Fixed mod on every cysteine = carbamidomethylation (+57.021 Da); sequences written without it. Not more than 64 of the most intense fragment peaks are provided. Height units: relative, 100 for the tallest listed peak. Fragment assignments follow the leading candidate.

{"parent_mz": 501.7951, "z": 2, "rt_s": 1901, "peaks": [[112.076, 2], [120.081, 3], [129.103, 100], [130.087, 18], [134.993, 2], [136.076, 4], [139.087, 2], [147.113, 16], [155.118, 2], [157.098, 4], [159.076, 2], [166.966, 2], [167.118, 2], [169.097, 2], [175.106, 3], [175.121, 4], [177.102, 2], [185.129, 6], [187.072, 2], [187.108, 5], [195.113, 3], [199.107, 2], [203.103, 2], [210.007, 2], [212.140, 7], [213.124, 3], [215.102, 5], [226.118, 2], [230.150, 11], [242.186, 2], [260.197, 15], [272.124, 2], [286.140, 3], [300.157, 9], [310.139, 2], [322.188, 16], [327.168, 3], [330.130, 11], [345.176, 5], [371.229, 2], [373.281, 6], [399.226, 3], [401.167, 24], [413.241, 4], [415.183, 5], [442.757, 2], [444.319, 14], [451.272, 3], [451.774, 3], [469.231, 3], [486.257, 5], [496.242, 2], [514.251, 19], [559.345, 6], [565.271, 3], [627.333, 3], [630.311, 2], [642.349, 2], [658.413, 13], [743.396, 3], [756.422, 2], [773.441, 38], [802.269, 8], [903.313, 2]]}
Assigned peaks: 147.113 y1; 260.197 y2; 373.281 y3; 444.319 y4; 559.345 y5; 658.413 y6; 773.441 y7; 451.272 y8^2; 230.150 b2; 345.176 b3; 630.311 b6; 743.396 b7; 129.103 y1-18; 130.087 y1-17; 242.186 y2-18; 756.422 y7-17; 442.757 y8-17^2; 212.140 b2-18; 213.124 b2-17; 327.168 b3-18; 286.140 int VDA; 300.157 int DAL; 330.130 int DVD; 399.226 int VDAL; 401.167 int DVDA; 413.241 int DALL; 451.774 y8^2+i
Candidates:
* TKDVDALLK	very high
Chemical formula: C44H79N11O15
Calculated monoisotopic mass: 1001.5757 Da
Mass error: -0.1 ppm
Matched intensity: 70%
Bond coverage: 8 of 8
Source protein: Transcriptional adapter 3 (TADA3, O75528)
Location: 234-242
Taxon: Homo sapiens

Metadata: The sample originates from Homo sapiens. Fragmentation method: HCD.